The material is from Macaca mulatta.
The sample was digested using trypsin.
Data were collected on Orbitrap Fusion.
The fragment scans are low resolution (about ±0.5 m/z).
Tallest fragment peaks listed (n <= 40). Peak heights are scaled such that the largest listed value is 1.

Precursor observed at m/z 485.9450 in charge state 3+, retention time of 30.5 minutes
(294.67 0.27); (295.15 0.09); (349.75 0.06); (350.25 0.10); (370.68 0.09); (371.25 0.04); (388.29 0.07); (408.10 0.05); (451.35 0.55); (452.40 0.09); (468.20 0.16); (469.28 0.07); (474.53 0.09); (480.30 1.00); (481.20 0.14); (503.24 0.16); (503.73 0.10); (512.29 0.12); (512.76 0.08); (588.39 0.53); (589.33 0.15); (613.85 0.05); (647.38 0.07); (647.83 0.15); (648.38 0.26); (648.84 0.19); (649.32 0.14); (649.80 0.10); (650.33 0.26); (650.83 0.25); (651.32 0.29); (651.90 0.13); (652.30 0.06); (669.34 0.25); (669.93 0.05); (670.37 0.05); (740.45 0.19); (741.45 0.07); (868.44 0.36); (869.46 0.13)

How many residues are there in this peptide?
It contains 7 residues.

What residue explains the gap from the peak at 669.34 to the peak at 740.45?
The two peaks differ by 71.11; this matches alanine (A), residue mass 71.04.

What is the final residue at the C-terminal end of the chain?
Lysine, i.e. K.

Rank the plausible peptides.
{"(+304.21)-YSNAQHK(+304.21)": "near certain, 98%"}

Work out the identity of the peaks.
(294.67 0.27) y2++; (295.15 0.09) unknown; (349.75 0.06) unknown; (350.25 0.10) unknown; (370.68 0.09) b4++; (371.25 0.04) unknown; (388.29 0.07) unknown; (408.10 0.05) unknown; (451.35 0.55) y1+; (452.40 0.09) y1+ isotope; (468.20 0.16) b1+; (469.28 0.07) b1+ isotope; (474.53 0.09) unknown; (480.30 1.00) precursor-H2O+++; (481.20 0.14) unknown; (503.24 0.16) b6++; (503.73 0.10) unknown; (512.29 0.12) unknown; (512.76 0.08) unknown; (588.39 0.53) y2+; (589.33 0.15) y2+ isotope; (613.85 0.05) unknown; (647.38 0.07) unknown; (647.83 0.15) unknown; (648.38 0.26) unknown; (648.84 0.19) unknown; (649.32 0.14) unknown; (649.80 0.10) unknown; (650.33 0.26) unknown; (650.83 0.25) unknown; (651.32 0.29) b3-H2O+; (651.90 0.13) unknown; (652.30 0.06) unknown; (669.34 0.25) b3+; (669.93 0.05) unknown; (670.37 0.05) unknown; (740.45 0.19) b4+; (741.45 0.07) b4+ isotope; (868.44 0.36) b5+; (869.46 0.13) b5+ isotope